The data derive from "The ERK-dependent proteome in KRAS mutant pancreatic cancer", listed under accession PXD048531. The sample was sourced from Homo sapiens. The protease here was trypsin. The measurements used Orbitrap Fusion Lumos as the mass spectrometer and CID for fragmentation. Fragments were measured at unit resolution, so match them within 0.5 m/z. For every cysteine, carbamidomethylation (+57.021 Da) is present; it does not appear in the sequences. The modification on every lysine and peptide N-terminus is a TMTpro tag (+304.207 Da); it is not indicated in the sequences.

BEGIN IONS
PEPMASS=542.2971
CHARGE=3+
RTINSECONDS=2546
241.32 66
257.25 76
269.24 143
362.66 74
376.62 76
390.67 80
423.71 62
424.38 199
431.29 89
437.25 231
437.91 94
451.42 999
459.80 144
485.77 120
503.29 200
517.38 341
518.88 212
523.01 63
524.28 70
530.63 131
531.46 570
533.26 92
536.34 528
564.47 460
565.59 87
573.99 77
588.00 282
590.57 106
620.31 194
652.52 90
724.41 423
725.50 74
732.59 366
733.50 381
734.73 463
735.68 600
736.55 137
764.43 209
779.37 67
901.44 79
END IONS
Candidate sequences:
* WESGHCLK (prob. 0.99)
Mods: only the fixed ones
Formula: C60[13C]14H115N15[15N]4O19S
Theoretical neutral mass: 1623.8688 Da
Bond coverage: 6 of 7
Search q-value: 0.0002
From protein: Deoxyribonuclease TATDN1 (TATDN1, Q6P1N9)
Location: 248-255
Taxon: Homo sapiens
Measured neutral mass: 1623.869 Da
Order taken from the database: W1-E2
Peak annotations: y2 +LK 564.47, y3 +C 724.41, y3^2 362.66, y4^2 +H 431.29, y5^2 +G 459.80, y6^2 +S 503.29, b2 +WE 620.31, b4 +SG 764.43, b5 +H 901.44, b6^2 +C 531.46, b7^2 +L 588.00, y1 or b5^2 451.42, parent-H2O^3 536.34, y2 M+1 565.59, y3 M+1 725.50